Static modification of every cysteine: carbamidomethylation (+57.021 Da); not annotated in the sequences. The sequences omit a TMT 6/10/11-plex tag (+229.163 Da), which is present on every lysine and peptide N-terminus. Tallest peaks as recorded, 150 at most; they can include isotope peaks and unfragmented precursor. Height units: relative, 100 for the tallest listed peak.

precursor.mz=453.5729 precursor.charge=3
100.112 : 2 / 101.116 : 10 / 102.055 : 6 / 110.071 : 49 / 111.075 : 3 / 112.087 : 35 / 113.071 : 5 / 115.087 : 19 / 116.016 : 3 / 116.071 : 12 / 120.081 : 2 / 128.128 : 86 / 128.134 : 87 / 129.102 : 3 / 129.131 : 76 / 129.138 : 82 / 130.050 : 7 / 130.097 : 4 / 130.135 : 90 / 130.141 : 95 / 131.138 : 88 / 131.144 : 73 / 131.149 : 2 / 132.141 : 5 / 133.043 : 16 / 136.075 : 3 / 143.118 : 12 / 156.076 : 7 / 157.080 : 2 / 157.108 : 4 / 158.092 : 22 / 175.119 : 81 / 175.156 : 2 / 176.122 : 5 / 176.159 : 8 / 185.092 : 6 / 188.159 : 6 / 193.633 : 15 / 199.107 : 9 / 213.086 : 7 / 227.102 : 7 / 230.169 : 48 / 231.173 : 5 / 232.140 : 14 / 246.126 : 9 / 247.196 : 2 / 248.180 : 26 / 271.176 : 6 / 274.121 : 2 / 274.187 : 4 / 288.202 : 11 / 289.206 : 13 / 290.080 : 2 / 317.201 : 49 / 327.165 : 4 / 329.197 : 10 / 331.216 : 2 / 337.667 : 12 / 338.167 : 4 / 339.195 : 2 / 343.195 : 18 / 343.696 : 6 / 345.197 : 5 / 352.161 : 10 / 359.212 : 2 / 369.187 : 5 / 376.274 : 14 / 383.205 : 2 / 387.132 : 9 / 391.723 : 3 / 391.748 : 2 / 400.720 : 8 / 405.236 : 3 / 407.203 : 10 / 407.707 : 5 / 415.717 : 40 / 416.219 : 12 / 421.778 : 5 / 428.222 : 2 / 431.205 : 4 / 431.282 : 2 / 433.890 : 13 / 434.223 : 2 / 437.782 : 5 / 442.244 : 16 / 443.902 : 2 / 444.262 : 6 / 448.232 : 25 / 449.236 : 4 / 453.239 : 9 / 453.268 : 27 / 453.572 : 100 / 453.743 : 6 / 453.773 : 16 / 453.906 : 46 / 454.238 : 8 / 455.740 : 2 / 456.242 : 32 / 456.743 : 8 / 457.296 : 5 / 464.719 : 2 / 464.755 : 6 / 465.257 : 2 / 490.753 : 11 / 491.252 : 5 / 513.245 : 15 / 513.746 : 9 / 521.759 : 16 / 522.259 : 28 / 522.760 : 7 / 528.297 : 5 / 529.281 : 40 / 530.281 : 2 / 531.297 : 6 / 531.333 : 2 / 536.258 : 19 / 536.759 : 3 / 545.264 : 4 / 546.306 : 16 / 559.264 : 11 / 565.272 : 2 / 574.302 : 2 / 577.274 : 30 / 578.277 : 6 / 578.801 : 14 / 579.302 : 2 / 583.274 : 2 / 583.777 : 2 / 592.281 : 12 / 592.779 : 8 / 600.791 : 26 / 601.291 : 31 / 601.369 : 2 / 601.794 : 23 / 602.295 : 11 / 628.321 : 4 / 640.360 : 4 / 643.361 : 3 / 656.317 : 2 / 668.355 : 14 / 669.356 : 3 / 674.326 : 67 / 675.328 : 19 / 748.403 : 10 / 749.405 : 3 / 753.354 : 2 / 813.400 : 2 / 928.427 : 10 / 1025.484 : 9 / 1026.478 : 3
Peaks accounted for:
175.119 → y1
288.202 → y2
448.232 → y3
577.274 → y4
674.326 → y5
337.667 → y5^2
415.717 → y6^2
521.759 → y8^2
317.201 → b1
529.281 → b3
343.195 → b4^2
391.723 → b5^2
456.242 → b6^2
536.258 → b7^2
157.108 → y1-18
158.092 → y1-17
271.176 → y2-17
431.205 → y3-17
559.264 → y4-18
656.317 → y5-18
813.400 → y6-17
407.203 → y6-17^2
928.427 → y7-17
464.719 → y7-17^2
1025.484 → y8-17
513.245 → y8-17^2
668.355 → b4-17
383.205 → b5-17^2
289.206 → a1
453.572 → p^3
185.092 → internal PD-28
199.107 → internal PE-28
213.086 → internal PD
227.102 → internal PE
246.126 → internal CI-28
274.121 → internal CI
290.080 → internal EC
369.187 → internal PDR
387.132 → internal PEC
102.055 → immonium E
112.087 → immonium R-17
133.043 → immonium C(cam)
230.169 → tag ion
128.128 → reporter
128.134 → reporter
129.131 → reporter
129.138 → reporter
130.135 → reporter
130.141 → reporter
131.138 → reporter
131.144 → reporter
131.149 → reporter
132.141 → reporter M+1
176.122 → y1 M+1
231.173 → tag ion M+1
338.167 → y5^2 M+1
343.696 → b4^2 M+1
407.707 → y6-17^2 M+1
416.219 → y6^2 M+1
449.236 → y3 M+1
453.906 → p^3 M+1
454.238 → p^3 M+2
456.743 → b6^2 M+1
513.746 → y8-17^2 M+1
530.281 → b3 M+1
536.759 → b7^2 M+1
578.277 → y4 M+1
669.356 → b4-17 M+1
675.328 → y5 M+1
Rank 1: SPDRPECIR
Probability correct: 0.99
Other contenders: nothing close
Share of listed intensity explained: 71%; Protein: Mediator of RNA polymerase II transcription subunit 13 (MED13, Q9UHV7); Species: Homo sapiens; Residues the ladder does not order: P2-D3

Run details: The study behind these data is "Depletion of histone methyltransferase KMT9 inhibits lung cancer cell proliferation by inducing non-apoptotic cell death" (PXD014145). The biological source of the sample is Homo sapiens. Experimental condition: strain: A549; material: cells; time: 3 days after transfection; medium: DMEM with 10% fetal calf serum; mixed conditions: siControl and siKMT9alpha knock-down, 4 replicates each. The proteins had been digested by trypsin. Fragmentation by HCD; spectra measured on Q Exactive.